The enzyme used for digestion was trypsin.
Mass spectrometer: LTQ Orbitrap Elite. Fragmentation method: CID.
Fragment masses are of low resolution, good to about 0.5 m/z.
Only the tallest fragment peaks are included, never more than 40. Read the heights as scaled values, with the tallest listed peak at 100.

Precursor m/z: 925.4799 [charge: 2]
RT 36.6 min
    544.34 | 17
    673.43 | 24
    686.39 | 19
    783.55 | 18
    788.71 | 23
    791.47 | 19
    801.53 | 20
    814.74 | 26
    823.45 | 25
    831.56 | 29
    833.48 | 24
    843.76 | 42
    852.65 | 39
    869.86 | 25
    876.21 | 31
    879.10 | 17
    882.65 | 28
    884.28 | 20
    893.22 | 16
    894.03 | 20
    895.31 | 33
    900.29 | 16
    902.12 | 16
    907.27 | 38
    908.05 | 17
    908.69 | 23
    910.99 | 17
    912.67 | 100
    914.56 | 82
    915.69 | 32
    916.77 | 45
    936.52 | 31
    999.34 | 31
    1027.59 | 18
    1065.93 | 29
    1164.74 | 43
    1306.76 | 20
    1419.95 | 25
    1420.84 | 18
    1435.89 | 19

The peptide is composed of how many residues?
Number of residues: 16.

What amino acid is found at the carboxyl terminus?
Glutamine, Q.

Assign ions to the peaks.
- 544.34: y4
- 673.43: y5
- 801.53: y6
- 914.56: y7
- 1027.59: y8
- 1164.74: y9
- 1435.89: y12
- 686.39: b7
- 823.45: b8
- 936.52: b9
- 1306.76: b12
- 788.71: b14^2
- 852.65: b15^2
- 783.55: y6-18
- 916.77: p-18^2
- 915.69: y7 isotope

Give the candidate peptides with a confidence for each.
- ANTQAAEHILQEIRQQ (very high, 99%)

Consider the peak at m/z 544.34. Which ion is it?
m/z 544.34 corresponds to y4, i.e. the last 4 residues (IRQQ), charge 1+.

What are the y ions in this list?
y4, y5, y6, y7, y8, y9 and y12.